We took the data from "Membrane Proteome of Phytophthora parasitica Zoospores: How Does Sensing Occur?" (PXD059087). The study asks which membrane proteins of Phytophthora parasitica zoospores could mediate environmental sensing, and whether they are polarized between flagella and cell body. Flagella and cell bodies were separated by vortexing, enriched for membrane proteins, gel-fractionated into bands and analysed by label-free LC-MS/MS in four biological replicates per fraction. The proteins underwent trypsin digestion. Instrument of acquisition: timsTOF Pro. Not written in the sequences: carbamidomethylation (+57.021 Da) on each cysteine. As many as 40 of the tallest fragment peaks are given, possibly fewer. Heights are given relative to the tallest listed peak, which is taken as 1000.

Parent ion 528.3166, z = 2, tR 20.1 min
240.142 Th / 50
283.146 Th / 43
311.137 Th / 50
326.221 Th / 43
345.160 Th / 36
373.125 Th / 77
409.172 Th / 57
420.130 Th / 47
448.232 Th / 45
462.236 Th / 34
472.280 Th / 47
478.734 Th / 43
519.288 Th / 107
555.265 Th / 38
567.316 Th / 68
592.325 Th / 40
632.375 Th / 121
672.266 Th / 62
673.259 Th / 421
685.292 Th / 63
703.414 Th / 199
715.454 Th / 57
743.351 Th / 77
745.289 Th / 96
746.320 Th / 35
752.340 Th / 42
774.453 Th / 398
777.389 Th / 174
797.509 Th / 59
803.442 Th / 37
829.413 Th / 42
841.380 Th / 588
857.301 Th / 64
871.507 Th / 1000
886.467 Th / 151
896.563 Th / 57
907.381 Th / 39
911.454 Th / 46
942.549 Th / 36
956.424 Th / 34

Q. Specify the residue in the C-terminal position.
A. R (arginine).

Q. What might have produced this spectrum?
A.
- LAPAALSSVAR: 0.99

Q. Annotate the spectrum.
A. 519.288: y5, 632.375: y6, 703.414: y7, 774.453: y8, 871.507: y9, 942.549: y10

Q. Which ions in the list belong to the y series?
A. y5, y6, y7, y8, y9 and y10.